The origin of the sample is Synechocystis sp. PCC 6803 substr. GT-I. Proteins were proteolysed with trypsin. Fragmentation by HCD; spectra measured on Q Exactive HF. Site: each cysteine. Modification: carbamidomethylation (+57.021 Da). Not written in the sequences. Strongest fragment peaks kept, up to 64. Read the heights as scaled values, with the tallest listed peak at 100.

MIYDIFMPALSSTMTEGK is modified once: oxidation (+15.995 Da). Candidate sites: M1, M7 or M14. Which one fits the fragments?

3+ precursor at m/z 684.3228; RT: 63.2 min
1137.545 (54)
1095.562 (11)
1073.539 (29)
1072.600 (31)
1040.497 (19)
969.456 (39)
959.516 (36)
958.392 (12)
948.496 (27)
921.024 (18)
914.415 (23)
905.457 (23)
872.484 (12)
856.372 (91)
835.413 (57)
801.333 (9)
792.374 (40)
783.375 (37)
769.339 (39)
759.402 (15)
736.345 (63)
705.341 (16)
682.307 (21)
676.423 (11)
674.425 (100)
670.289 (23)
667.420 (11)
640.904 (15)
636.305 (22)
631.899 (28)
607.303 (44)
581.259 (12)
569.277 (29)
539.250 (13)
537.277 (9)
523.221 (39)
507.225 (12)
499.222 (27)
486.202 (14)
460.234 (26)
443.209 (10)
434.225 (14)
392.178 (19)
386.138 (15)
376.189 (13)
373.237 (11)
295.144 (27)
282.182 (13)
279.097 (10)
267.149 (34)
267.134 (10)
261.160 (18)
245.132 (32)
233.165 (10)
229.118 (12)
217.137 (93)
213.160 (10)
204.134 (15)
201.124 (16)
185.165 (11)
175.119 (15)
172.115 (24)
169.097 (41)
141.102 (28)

ion(s): y7 at 769.339, y8 at 856.372 and y11 at 1137.545 | fits: M14 | does not fit: M7. The fragment evidence, b4 at 523.221, y8 at 856.372 and y11 at 1137.545, agrees with M14 but not with M1. The site is M14: MIYDIFMPALSSTM[Oxidation]TEGK.

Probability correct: 0.99
Peak annotations:
mz,ion
204.134,y2 +GK
434.225,y4 +TE
581.259,y5 +M[Oxidation]
682.307,y6 +T
769.339,y7 +S
856.372,y8 +S
969.456,y9 +L
1040.497,y10 +A
1137.545,y11 +P
569.277,y11++
245.132,b2 +MI
523.221,b4 +YD
636.305,b5 +I
783.375,b6 +F
914.415,b7 +M
705.341,y7-CH4SO
792.374,y8-CH4SO
905.457,y9-CH4SO
537.277,y11-CH4SO++
217.137,a2
282.182,int(PAL)
376.189,int(DIF)
507.225,int(DIFM)
539.250,int(YDIF)